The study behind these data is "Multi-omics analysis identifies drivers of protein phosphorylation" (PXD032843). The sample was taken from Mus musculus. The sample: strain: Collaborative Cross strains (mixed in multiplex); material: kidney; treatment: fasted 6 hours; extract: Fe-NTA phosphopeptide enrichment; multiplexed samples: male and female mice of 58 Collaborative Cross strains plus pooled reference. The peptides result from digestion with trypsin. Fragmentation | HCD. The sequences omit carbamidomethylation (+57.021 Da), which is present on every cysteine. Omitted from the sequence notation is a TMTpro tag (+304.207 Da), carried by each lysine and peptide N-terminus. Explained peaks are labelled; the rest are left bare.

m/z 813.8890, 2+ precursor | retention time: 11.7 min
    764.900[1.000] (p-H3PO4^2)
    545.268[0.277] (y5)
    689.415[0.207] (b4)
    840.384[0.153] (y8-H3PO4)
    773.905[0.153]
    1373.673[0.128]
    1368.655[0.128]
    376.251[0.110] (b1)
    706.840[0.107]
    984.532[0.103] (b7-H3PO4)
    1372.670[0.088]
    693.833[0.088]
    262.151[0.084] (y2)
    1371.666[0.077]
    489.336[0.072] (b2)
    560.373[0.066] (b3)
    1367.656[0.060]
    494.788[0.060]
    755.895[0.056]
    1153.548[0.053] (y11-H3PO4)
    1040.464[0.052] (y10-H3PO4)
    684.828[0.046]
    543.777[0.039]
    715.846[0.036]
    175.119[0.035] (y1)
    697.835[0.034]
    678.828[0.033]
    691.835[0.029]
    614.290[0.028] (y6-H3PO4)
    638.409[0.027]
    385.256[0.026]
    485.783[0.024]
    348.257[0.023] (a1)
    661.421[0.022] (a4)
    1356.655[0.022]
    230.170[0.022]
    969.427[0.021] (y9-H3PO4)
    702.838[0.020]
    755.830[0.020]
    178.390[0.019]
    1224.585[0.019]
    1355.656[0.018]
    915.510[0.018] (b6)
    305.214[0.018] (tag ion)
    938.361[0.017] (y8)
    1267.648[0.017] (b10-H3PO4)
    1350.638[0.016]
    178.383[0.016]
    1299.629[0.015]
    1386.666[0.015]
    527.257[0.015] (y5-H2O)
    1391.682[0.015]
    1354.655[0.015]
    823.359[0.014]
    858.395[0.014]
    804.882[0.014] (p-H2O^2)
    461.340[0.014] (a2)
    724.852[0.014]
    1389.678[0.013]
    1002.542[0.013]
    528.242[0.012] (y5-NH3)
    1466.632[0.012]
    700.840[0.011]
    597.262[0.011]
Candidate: AIAEPES[Phospho]PGESR
ID confidence: 0.99
Calculated mass: 1625.7623 Da | Precursor mass error: +0.7 ppm | Share of listed intensity explained: 61% | Backbone bonds with an ion: 8 of 11 | Source protein: Tight junction protein ZO-3 (Tjp3, Q9QXY1) | Residues: 337-348